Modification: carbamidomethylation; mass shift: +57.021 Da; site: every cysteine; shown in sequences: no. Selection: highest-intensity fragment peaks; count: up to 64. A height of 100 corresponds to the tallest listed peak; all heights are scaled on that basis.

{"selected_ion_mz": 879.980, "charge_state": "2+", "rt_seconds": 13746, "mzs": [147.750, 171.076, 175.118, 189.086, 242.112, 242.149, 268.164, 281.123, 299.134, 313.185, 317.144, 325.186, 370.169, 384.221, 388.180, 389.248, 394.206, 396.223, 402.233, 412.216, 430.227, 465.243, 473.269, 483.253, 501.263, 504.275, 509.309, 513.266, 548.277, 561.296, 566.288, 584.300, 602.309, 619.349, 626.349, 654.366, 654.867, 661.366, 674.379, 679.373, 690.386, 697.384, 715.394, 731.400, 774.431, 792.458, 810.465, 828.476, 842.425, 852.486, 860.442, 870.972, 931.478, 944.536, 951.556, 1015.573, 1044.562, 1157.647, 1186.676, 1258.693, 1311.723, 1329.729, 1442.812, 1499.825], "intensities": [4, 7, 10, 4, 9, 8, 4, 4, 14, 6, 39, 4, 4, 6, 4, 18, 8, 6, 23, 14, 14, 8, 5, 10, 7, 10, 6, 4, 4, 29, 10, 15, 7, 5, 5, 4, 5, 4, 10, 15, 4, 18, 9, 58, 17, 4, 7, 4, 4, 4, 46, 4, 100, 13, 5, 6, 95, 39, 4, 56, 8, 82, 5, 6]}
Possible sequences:
  STAGIATLLAEGLGDTIR, probability 75%
  STAGIATLLAEGLGDTLR, probability 20%
Mass alone cannot separate the I and L versions.
Measured neutral mass: 1757.945 Da
Peak annotations (first sequence): 175.12 is y1; 389.25 is y3; 504.28 is y4; 561.30 is y5; 674.38 is y6; 731.40 is y7; 860.44 is y8; 931.48 is y9; 1044.56 is y10; 1157.65 is y11; 1258.69 is y12; 1329.73 is y13; 1442.81 is y14; 1499.83 is y15; 189.09 is b2; 317.14 is b4; 430.23 is b5; 501.26 is b6; 602.31 is b7; 715.39 is b8; 828.48 is b9; 842.43 is y8-H2O; 1311.72 is y13-H2O; 171.08 is b2-H2O; 242.11 is b3-H2O; 299.13 is b4-H2O; 412.22 is b5-H2O; 483.25 is b6-H2O; 584.30 is b7-H2O; 697.38 is b8-H2O; 810.47 is b9-H2O; 402.23 is a5; 473.27 is a6; 870.97 is precursor-H2O^2+; 242.15 is AGI internal; 313.19 is AGIA internal

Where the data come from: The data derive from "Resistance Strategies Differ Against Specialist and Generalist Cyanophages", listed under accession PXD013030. Experimental condition: organism: Synechococcus; treatment: cyanophage infection. Proteins were proteolysed with trypsin. Fragmentation by HCD; spectra measured on Q Exactive.